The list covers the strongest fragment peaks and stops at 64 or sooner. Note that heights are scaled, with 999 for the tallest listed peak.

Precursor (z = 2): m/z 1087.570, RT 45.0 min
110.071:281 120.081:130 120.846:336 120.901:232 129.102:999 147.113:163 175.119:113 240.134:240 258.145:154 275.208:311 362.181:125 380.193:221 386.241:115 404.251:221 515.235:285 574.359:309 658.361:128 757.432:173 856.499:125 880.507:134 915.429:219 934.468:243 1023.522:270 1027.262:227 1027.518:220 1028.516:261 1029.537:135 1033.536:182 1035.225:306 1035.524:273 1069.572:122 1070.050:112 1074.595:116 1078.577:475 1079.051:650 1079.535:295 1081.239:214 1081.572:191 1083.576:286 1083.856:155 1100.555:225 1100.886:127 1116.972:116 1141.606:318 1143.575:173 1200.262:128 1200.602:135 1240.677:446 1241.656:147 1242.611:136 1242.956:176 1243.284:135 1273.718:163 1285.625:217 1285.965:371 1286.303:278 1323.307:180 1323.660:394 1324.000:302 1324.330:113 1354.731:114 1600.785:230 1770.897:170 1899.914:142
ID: GRWDSIAELLVNMDAVEKK
Certainty: confident, 99%
Could also be: none
Formula: C95H156N26O30S | Organism: Akkermansia muciniphila | Measured neutral mass: 2173.125 Da | Residues whose order the peaks leave open: G1-D4, S5-E8, M13-D14, A15-V16
Peak identities: y1-H2O = 129.10, prec-NH3++ = 1079.05, prec-H2O++ = 1078.58, b11 = 1240.68, b10 = 1141.61, y2 = 275.21, y5 = 574.36, b4 = 515.24, b9 = 1028.52, y8 = 934.47, b14 = 1600.79, y3 = 404.25, b8 = 915.43, y9 = 1033.54, b16 = 1770.90, y1 = 147.11, b17 = 1899.91, y3-H2O = 386.24, b12 = 1354.73

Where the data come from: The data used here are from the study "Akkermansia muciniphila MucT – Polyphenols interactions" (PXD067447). Sample source (organism): Akkermansia muciniphila ATCC BAA-835. Conditions of this sample: strain: MucT (ATCC BAA-835); material: cells; medium: basal medium; treatment: vehicle control; time: 21 h. The protein sample was treated with trypsin for digestion. Instrument and fragmentation method: Orbitrap Exploris 480, HCD.